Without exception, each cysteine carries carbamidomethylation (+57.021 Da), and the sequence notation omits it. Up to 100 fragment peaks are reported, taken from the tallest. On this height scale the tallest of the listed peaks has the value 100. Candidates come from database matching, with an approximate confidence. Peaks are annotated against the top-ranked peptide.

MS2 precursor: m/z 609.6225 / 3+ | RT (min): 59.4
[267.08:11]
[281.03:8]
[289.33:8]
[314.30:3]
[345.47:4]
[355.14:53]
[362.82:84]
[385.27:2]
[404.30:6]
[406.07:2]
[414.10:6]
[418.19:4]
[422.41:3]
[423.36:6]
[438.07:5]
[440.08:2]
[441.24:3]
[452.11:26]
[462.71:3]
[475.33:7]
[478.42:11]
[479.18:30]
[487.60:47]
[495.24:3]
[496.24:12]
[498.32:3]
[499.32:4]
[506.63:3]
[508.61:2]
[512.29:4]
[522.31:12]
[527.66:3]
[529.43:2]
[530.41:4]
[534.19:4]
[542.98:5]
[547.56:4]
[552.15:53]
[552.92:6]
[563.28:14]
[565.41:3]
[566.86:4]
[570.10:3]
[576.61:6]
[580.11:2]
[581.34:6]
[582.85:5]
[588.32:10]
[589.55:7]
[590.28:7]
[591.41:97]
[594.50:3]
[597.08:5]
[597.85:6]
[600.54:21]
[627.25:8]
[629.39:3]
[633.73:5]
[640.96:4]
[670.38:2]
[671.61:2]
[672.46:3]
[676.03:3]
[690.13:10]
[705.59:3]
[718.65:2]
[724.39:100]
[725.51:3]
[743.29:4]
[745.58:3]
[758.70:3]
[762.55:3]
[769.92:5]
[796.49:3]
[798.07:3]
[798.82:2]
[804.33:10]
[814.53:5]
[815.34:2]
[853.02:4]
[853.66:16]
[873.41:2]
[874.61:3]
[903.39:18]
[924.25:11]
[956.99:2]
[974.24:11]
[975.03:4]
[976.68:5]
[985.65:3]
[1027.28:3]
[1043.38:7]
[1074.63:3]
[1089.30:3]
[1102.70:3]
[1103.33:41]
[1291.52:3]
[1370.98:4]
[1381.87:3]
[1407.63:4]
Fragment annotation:
  362.82 y7(2+)
  452.11 b9(2+)
  462.71 y9(2+)
  487.60 b10(2+)
  534.19 b5
  552.15 b11(2+)
  563.28 a6
  591.41 b6 or b12-H2O(2+)
  600.54 b12(2+)
  627.25 y6
  690.13 b7
  724.39 y7
  725.51 y7+i
  804.33 b8
  853.66 y8
  903.39 b9
  924.25 y9
  974.24 b10
  1103.33 b11
Interpretation: CVGGCGVNVAEPPPTNAK [99%]
PTMs: only the fixed ones | Chemical formula: C75H123N23O26S2 | Calculated monoisotopic mass: 1825.8451 Da | Bonds covered: 7 of 17 | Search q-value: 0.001 | Protein match: Spider silk-constituting element SpiCE-NMa2A2 (SpiCE-NMa2A1, A0A8X7BKB1) | Stretches of unproven order: C1-C5, G6-V7, P13-K18

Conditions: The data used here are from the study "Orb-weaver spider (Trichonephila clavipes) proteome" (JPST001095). The sample originates from Trichonephila clavipes. Experimental condition: material: dragline silk. Digestion of the proteins employed trypsin. These spectra were measured on LTQ Orbitrap. The fragment scans are low resolution (about ±0.5 m/z).